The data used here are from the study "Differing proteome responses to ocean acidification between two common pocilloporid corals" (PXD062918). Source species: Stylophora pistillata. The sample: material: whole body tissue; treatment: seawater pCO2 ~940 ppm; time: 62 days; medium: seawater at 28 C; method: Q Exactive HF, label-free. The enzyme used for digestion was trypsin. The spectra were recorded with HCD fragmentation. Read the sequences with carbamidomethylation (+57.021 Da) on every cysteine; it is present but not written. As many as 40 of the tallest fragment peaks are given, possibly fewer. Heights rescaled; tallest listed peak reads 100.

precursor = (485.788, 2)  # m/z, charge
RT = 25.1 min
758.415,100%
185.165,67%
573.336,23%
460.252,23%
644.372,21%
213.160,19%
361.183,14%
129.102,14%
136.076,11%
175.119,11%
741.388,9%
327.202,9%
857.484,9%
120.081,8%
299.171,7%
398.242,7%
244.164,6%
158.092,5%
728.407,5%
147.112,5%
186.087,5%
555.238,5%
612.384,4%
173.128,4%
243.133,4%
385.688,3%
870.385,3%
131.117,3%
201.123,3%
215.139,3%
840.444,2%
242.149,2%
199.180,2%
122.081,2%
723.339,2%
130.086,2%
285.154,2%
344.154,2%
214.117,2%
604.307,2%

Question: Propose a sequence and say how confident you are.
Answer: LVNALVGER
Confidence: 99%

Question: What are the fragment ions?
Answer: 158.09 y(1)-NH3, 175.12 y(1), 185.17 a(2), 186.09 NA internal, 213.16 b(2), 214.12 VN internal, 285.15 VNA internal, 299.17 NAL internal, 327.20 b(3), 344.15 y(3)-NH3, 361.18 y(3), 398.24 b(4), 460.25 y(4), 573.34 y(5), 644.37 y(6), 741.39 y(7)-NH3, 758.42 y(7), 857.48 y(8)

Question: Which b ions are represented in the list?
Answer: b2, b3 and b4.

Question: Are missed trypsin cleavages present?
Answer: Zero.

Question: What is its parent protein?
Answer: Translocase of chloroplast 34 (TOC34, A0A2B4SDV3), residues 44 to 52.

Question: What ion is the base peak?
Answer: m/z 758.415 corresponds to y(7), i.e. the last 7 residues (NALVGER), charge 1+.